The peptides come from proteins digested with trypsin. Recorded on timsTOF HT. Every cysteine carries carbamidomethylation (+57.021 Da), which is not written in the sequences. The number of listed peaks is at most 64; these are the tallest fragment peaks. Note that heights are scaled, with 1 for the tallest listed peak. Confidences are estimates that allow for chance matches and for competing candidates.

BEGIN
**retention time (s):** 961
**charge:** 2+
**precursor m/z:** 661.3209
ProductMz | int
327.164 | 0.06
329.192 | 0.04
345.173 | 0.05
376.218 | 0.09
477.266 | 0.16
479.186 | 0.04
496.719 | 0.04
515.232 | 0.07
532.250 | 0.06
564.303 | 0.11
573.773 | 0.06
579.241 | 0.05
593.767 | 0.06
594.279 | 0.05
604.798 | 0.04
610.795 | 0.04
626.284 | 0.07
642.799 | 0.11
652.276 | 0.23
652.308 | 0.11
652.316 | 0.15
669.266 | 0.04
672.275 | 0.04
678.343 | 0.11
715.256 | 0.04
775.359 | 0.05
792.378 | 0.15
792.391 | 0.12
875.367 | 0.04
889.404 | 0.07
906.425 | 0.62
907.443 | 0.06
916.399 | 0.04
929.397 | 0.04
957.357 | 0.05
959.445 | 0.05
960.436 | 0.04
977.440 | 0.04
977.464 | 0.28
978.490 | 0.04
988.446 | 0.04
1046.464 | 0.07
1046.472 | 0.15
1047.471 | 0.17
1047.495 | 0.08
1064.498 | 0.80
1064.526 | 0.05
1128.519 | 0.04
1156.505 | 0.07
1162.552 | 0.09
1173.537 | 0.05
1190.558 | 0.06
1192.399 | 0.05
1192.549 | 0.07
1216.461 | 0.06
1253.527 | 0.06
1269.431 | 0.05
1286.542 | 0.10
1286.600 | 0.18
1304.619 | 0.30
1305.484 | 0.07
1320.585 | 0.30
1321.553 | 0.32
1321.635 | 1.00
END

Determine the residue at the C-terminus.
Lysine [K].

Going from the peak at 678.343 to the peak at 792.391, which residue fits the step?
The match is asparagine (N): gap 114.048, residue mass 114.043.

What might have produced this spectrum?
TGVSANNNSTQTK (99%)

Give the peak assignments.
- b4-H2O, 327.164
- b4, 345.173
- y3, 376.218
- y4, 477.266
- y5, 564.303
- y11-NH3++, 573.773
- y12++, 610.795
- b7-H2O, 626.284
- p-H2O++, 652.316
- y6, 678.343
- y7-NH3, 775.359
- y7, 792.391
- y8-NH3, 889.404
- y8, 906.425
- b10-NH3, 929.397
- y9-H2O, 959.445
- y9-NH3, 960.436
- y9, 977.464
- y10-H2O, 1046.472
- y10-NH3, 1047.471
- y10, 1064.498
- p, 1321.635